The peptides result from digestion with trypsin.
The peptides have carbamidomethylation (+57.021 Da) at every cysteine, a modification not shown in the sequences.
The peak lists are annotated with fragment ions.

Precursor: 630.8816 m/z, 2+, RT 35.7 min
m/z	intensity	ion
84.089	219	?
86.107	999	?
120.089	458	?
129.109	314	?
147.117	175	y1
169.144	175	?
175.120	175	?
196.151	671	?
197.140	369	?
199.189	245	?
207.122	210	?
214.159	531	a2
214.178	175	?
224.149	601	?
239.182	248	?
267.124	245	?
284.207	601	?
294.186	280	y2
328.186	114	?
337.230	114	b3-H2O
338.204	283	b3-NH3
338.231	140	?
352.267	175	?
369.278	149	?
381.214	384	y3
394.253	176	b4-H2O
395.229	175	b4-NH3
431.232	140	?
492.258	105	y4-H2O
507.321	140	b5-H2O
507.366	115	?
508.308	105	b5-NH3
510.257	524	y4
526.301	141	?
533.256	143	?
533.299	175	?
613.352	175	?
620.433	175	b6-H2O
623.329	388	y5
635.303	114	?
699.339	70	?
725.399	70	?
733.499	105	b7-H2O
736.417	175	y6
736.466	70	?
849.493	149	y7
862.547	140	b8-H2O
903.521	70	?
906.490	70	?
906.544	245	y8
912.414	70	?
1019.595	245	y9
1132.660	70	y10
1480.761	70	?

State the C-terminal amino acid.
K = lysine.

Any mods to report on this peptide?
The answer is no.

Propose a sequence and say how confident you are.
  QLLGLLLESFK (confidence 0.99)

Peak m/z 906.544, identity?
You are looking at y8 at m/z 906.544, which corresponds to the last 8 residues (GLLLESFK), charge 1+.

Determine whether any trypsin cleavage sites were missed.
None present.

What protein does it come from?
Arginase (rocF, A0A7Z6X6I1, Helicobacter pylori), residues 261 to 271 (other genes whose proteins hold it: 13).

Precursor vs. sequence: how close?
The mass error is -0.2 ppm, as the calculated m/z is 630.8817.